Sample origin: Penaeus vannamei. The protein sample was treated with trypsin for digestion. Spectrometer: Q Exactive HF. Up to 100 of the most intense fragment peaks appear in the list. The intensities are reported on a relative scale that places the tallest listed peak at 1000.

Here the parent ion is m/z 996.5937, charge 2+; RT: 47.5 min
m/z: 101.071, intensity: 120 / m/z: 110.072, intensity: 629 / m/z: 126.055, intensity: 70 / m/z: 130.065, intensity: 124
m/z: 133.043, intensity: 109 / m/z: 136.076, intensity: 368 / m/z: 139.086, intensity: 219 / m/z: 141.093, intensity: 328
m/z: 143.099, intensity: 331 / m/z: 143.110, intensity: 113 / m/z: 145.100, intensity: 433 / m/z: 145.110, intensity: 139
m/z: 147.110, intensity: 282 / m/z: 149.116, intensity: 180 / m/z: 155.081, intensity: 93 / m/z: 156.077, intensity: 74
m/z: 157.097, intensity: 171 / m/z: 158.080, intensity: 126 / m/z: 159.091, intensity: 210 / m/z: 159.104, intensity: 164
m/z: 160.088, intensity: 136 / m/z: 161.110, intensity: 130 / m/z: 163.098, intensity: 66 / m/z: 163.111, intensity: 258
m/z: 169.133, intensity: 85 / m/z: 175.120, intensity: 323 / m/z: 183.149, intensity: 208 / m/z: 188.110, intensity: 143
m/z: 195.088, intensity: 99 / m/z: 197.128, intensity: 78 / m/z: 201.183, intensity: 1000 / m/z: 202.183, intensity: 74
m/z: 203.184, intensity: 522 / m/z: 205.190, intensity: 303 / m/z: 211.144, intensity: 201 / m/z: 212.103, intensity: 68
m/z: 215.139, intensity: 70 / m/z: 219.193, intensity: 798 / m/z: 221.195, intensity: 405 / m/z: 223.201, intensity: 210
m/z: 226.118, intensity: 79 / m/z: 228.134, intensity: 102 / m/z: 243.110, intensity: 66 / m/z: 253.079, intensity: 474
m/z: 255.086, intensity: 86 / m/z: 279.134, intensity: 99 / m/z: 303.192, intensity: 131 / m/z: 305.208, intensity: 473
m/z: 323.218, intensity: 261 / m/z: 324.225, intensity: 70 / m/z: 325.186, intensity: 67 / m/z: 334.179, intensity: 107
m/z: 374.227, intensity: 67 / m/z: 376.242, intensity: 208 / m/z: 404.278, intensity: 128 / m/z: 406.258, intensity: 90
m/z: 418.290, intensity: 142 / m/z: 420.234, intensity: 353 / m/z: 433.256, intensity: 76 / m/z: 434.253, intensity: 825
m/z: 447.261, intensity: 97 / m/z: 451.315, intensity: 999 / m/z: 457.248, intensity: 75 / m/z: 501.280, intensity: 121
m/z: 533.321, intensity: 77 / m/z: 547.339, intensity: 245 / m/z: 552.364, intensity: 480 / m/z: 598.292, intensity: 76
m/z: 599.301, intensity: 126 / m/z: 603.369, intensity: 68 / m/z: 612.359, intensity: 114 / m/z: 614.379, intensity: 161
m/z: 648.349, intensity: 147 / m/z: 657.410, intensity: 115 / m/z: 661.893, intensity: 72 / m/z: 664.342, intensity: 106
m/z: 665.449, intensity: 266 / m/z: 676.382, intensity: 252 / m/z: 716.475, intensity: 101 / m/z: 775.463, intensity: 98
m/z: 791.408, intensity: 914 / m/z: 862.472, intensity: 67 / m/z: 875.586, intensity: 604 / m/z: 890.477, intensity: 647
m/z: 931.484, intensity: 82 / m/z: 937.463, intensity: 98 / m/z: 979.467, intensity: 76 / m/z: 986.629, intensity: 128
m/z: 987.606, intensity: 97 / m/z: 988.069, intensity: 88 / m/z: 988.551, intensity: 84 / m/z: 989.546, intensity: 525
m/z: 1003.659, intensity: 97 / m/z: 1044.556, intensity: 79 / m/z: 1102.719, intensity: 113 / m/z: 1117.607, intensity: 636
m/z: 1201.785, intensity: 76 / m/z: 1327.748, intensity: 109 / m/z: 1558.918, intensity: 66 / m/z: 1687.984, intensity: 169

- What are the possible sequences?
  (+304.21)-ELEDVVQPIITK(+304.21) - 0.99

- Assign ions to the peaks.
  101.071: imm. Q, 324.225: internal PII, 325.186: internal VQP, 406.258: a1, 434.253: b1, 451.315: y1, 547.339: b2, 552.364: y2, 665.449: y3, 676.382: b3, 791.408: b4, 875.586: y5, 890.477: b5, 986.629: y6-NH3, 987.606: parent-H2O^2, 988.069: parent-NH3^2, 989.546: b6, 1003.659: y6, 1102.719: y7, 1117.607: b7, 1201.785: y8, 1327.748: b9, 1558.918: y11

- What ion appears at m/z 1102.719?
  m/z: 1102.719 | Ion: y7 | Description: the last 7 residues (VQPIITK), charge 1+

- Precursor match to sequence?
  Using the theoretical m/z of 996.5955, one obtains an error of -1.8 ppm.

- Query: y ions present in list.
  y1, y2, y3, y5, y6, y7, y8 and y11.

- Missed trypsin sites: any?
  It has none.